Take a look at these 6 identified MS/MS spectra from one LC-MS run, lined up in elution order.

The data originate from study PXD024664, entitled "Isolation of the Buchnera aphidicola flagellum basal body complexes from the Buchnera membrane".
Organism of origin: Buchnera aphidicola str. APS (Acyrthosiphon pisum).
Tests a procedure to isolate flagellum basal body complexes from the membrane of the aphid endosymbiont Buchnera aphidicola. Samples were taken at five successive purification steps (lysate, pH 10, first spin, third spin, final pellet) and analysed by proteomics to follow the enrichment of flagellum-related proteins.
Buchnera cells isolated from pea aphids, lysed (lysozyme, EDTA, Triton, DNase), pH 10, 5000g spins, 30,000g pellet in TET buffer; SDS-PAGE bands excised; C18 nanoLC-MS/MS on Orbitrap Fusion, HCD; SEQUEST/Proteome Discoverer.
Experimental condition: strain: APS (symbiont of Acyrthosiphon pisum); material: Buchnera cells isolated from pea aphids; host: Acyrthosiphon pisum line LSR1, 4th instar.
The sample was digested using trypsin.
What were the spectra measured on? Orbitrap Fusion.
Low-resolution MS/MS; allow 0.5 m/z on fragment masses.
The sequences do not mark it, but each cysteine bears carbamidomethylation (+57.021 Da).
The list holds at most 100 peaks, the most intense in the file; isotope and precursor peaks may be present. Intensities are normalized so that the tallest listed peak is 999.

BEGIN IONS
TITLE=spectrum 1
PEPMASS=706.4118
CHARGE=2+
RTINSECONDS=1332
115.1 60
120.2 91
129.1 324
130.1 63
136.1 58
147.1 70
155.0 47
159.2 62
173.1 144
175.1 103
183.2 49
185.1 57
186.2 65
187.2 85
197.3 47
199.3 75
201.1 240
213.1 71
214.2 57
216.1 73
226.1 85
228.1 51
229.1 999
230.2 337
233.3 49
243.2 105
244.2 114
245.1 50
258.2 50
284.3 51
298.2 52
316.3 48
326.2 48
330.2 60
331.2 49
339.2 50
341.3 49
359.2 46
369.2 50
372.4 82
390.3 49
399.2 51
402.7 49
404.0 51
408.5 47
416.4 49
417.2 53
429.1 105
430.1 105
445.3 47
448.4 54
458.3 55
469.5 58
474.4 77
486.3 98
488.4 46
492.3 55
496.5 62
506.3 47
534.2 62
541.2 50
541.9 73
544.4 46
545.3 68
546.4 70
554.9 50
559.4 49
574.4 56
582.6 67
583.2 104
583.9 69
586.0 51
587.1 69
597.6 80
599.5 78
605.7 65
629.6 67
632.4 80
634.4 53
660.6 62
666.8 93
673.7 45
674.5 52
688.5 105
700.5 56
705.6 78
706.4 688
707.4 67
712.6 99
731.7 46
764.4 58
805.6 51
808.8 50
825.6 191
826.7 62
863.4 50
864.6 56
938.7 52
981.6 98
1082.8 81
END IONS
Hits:
  AEETGVLIINKPK | secure
Formula: C63H110N16O20 | Precursor error: +0.6 ppm | Intensity explained: 22% | Cleavages seen: 10 of 12
Ions assigned: 147.1 y1+, 244.2 y2+, 372.4 y3+, 486.3 y4+, 599.5 y5+, 712.6 y6+, 825.6 y7+, 981.6 y9+, 1082.8 y10+, 201.1 b2+, 330.2 b3+, 700.5 b7+, 129.1 y1-H2O+, 226.1 y2-H2O+, 183.2 b2-H2O+, 173.1 a2+, 826.7 y7+ isotope

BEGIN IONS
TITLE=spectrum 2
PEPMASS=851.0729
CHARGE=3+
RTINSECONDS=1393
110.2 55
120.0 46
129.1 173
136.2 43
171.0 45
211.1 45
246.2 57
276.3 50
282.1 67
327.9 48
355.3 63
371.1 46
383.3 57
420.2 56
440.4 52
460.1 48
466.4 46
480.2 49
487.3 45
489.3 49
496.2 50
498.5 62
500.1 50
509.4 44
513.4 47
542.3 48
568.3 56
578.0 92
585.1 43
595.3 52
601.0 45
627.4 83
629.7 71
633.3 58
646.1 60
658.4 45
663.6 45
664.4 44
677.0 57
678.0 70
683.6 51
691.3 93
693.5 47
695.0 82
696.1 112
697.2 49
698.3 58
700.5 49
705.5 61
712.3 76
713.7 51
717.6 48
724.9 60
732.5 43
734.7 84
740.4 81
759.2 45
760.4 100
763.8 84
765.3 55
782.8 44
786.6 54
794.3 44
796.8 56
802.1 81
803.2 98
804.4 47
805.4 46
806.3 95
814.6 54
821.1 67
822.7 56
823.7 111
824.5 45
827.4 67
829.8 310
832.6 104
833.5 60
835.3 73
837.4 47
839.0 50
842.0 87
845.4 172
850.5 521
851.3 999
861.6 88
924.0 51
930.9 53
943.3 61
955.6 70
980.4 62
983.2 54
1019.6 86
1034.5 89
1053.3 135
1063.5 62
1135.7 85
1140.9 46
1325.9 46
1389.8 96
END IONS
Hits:
  GSHTGSNVFM[Oxidation]KPASDGTGIIAGGAM[Oxidation]R | secure
Formula: C105H171N33O37S2 | Precursor error: +0.5 ppm | Intensity explained: 16% | Cleavages seen: 10 of 25
Ions assigned: 691.3 y7+, 861.6 y9+, 1019.6 y11+, 1389.8 y15+, 1135.7 y23++, 803.2 y24+++, 282.1 b3+, 383.3 b4+, 440.4 b5+, 740.4 b8+, 1034.5 b10+, 930.9 b19++, 489.3 y5-H2O+, 355.3 a4+, 845.4 precursor-H2O+++, 110.2 H immonium, 120.0 F immonium

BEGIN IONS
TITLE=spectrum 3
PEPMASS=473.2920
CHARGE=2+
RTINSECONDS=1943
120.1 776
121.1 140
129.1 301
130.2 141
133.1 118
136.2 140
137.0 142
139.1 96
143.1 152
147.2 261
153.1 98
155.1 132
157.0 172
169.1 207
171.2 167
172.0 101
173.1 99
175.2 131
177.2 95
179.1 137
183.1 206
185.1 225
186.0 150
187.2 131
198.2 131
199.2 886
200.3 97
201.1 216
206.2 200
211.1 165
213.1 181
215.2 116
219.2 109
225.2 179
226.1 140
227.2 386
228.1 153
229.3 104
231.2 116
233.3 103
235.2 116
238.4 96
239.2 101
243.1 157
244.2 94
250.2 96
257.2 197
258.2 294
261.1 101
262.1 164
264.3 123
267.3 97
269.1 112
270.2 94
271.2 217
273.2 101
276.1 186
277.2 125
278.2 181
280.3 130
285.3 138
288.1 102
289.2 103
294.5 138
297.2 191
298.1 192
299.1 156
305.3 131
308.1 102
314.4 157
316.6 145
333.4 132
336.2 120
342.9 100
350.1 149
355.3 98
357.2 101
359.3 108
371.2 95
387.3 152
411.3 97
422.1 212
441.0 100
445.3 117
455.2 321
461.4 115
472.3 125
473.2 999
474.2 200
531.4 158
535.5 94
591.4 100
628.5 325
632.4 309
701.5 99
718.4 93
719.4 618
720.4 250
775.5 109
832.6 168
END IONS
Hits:
  ILSPLFQK | secure
Formula: C46H76N10O11 | Precursor error: -0.1 ppm | Intensity explained: 25% | Cleavages seen: 4 of 7
Ions assigned: 147.2 y1+, 632.4 y5+, 719.4 y6+, 227.2 b2+, 411.3 b4+, 129.1 y1-H2O+, 257.2 y2-H2O+, 258.2 y2-NH3+, 199.2 a2+, 120.1 F immonium, 720.4 y6+ isotope

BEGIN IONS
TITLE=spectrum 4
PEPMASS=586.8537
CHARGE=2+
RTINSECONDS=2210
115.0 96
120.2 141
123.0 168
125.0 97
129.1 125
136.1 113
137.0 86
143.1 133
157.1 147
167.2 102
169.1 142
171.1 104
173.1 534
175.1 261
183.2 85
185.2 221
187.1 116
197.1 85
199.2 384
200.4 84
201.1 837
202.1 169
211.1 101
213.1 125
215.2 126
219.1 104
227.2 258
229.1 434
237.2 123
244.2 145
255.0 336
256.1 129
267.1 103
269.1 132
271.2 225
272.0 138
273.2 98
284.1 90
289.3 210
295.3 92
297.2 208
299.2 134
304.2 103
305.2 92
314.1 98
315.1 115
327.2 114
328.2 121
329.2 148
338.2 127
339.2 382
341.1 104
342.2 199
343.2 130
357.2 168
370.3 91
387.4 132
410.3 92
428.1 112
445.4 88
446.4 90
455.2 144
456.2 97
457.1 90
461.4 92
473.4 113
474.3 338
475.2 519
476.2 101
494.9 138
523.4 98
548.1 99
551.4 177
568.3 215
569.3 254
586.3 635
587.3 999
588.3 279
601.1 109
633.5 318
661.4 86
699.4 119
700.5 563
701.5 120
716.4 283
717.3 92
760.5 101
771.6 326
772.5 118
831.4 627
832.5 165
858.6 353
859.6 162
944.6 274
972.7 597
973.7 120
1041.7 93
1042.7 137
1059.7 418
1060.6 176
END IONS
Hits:
  ISNSALISLVR | secure
Formula: C51H93N15O16 | Precursor error: +0.3 ppm | Intensity explained: 31% | Cleavages seen: 8 of 10
Ions assigned: 175.1 y1+, 387.4 y3+, 474.3 y4+, 700.5 y6+, 771.6 y7+, 858.6 y8+, 972.7 y9+, 1059.7 y10+, 201.1 b2+, 315.1 b3+, 473.4 b5+, 699.4 b7+, 370.3 y3-NH3+, 1041.7 y10-H2O+, 1042.7 y10-NH3+, 183.2 b2-H2O+, 297.2 b3-H2O+, 455.2 b5-H2O+, 173.1 a2+, 701.5 y6+ isotope, 772.5 y7+ isotope, 859.6 y8+ isotope, 973.7 y9+ isotope, 1060.6 y10+ isotope

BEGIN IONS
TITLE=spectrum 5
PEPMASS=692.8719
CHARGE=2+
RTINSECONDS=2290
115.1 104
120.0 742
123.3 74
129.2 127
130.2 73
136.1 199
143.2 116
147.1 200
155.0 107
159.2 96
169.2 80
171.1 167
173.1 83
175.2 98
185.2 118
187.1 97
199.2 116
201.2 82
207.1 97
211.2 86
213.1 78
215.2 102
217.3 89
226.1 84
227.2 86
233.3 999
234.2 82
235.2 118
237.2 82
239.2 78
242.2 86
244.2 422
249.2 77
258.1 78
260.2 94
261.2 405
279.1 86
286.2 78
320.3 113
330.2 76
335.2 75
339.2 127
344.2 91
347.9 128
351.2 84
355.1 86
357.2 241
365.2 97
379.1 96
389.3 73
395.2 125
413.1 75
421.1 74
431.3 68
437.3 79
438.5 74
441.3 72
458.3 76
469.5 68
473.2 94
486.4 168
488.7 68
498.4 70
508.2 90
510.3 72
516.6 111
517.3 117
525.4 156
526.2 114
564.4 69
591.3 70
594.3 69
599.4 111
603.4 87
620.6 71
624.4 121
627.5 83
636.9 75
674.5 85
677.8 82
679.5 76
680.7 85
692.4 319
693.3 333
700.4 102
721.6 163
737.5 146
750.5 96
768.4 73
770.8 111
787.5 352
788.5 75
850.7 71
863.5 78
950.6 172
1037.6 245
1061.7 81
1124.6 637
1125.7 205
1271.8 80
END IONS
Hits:
  LFSSYSTIELPK | secure
Formula: C65H101N13O20 | Precursor error: +0.5 ppm | Intensity explained: 44% | Cleavages seen: 11 of 11
Ions assigned: 147.1 y1+, 244.2 y2+, 357.2 y3+, 486.4 y4+, 599.4 y5+, 700.4 y6+, 787.5 y7+, 950.6 y8+, 1037.6 y9+, 1124.6 y10+, 1271.8 y11+, 261.2 b2+, 129.2 y1-H2O+, 226.1 y2-H2O+, 227.2 y2-NH3+, 510.3 y9-H2O++, 330.2 b3-H2O+, 768.4 b7-H2O+, 233.3 a2+, 320.3 a3+, 120.0 F immonium, 136.1 Y immonium, 788.5 y7+ isotope, 1125.7 y10+ isotope

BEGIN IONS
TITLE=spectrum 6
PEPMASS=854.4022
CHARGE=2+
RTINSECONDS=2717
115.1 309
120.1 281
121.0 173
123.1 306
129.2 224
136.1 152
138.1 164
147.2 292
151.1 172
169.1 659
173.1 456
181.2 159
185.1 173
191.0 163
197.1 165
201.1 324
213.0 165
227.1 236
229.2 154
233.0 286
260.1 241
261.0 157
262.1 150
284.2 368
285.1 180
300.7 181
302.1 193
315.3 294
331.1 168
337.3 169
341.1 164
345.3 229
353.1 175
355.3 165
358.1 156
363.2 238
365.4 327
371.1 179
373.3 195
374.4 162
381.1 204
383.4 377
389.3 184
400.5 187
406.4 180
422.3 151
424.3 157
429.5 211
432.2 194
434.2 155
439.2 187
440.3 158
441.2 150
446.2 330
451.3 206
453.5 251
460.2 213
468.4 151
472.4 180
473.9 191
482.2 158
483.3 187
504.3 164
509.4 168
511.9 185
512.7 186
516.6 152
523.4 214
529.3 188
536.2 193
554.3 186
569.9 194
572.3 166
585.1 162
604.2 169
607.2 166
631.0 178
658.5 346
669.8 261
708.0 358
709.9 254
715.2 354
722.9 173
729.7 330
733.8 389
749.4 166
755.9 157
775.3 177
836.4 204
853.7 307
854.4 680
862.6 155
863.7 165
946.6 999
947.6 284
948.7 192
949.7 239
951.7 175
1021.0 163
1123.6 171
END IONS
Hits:
  ESFNM[Oxidation]FSSM[Oxidation]LELLK | probable
Formula: C75H118N16O25S2 | Precursor error: +0.2 ppm | Intensity explained: 12% | Cleavages seen: 4 of 13
Ions assigned: 147.2 y1+, 260.1 y2+, 373.3 y3+, 946.6 b8+, 355.3 y3-H2O+, 460.2 b4-H2O+, 607.2 b5-H2O+, 120.1 F immonium, 947.6 b8+ isotope